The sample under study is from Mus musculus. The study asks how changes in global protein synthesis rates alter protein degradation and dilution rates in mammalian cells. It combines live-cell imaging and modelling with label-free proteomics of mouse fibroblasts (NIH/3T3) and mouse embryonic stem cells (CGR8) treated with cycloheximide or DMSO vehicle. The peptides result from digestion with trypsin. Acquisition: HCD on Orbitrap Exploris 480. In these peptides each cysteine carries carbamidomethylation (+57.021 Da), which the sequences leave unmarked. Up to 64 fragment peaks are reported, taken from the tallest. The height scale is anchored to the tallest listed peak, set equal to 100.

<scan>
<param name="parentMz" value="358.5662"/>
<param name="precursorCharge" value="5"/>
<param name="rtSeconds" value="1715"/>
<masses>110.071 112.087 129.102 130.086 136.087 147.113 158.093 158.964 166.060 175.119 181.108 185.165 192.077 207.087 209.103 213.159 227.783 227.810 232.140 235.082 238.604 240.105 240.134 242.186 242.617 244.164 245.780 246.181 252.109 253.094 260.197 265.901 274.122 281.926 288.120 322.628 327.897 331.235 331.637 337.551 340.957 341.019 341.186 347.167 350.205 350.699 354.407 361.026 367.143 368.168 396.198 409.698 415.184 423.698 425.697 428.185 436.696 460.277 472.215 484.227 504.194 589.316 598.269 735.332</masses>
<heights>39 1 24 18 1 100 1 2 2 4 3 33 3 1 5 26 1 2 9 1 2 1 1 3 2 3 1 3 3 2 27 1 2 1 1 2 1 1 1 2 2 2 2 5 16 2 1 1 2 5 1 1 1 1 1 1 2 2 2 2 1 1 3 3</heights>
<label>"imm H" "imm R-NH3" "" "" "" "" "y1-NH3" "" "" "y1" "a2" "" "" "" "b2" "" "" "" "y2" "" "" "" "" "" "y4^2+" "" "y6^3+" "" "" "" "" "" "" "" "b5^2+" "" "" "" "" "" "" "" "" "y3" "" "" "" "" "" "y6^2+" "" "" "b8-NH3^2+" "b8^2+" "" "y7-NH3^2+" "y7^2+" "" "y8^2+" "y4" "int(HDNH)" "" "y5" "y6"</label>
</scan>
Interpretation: AHDNHTGLAHHNHDGR
Certainty: 99%
PTMs: none; Molecular formula: C72H105N31O24; Calculated mass: 1787.7949 Da; Neutral mass: 1787.795 Da